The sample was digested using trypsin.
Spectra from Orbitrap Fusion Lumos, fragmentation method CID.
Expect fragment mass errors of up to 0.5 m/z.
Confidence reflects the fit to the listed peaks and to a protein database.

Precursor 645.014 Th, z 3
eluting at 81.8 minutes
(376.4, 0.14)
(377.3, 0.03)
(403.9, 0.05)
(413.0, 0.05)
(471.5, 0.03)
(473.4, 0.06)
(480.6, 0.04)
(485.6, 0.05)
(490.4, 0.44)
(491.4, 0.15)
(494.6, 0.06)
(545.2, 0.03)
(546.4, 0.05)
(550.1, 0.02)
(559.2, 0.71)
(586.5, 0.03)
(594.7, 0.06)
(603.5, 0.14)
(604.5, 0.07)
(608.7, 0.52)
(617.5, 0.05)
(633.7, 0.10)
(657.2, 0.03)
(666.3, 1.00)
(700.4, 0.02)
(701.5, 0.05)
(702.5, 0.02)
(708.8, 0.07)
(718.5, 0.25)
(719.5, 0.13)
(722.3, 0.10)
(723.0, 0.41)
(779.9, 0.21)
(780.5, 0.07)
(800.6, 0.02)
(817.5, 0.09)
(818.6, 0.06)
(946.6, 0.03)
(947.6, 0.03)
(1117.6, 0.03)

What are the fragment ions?
376.4 y1, 377.3 y1 iso1, 413.0 b5^2+, 473.4 y2-17, 490.4 y2, 491.4 y2 iso1, 546.4 y7-18^2+, 559.2 b7^2+, 586.5 y3-17, 603.5 y3, 604.5 y3 iso1, 608.7 b8^2+, 666.3 b9^2+, 701.5 y4-17, 702.5 y4-17 iso1, 718.5 y4, 719.5 y4 iso1, 722.3 b10^2+, 779.9 b11^2+, 800.6 y5-17, 817.5 y5, 946.6 y6

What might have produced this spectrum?
(tmt)-PHMQTYEVDLNK(tmt)
P(correct): 99%
Next best: none in contention

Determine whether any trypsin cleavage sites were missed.
None present.

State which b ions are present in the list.
b5, b7, b8, b9, b10 and b11.